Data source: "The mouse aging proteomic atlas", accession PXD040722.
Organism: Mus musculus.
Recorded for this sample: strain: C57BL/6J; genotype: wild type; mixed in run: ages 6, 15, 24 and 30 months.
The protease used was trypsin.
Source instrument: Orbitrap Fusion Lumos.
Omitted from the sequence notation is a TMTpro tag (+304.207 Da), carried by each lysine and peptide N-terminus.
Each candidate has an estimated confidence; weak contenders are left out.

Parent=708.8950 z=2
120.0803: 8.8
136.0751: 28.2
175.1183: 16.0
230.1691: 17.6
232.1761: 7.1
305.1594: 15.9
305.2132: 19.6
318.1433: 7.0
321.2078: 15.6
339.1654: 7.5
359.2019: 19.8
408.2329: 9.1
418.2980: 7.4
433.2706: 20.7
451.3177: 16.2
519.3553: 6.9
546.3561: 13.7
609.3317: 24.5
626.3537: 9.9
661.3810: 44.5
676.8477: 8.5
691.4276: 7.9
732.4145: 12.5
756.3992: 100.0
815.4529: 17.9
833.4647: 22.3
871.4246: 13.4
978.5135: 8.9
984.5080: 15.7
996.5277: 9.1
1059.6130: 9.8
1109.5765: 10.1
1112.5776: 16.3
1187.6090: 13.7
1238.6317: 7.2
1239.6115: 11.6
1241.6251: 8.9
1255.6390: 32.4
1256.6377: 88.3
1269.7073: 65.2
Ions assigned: y(6) 756.40, y(7) +D 871.42, y(8) +I 984.51, b(1) +Q 433.27, b(2) +I 546.36, b(3) +D 661.38, b(4) +A 732.41, b(5) +T 833.46, b(6) +Y 996.53, b(8)^2+ +VR 626.35, y(2)-NH3 305.16, b(5)-H2O 815.45, b(6)-H2O 978.51, immonium F 120.08, immonium Y 136.08, tag ion 305.21
Top candidate: QIDATYVRF (confidence 0.99)
Modifications: only the fixed ones
Chemical formula: C59[13C]7H102N14[15N]2O18
Calculated monoisotopic mass: 1415.7734 Da
Precursor mass error: +1.5 ppm
Share of listed intensity explained: 45%
Bond coverage: 7 of 8
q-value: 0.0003
Protein match: Protein phosphatase 1 regulatory subunit 7 (Ppp1r7, Q3UM45)
Residues: 353-361
Order taken from the database: V7-R8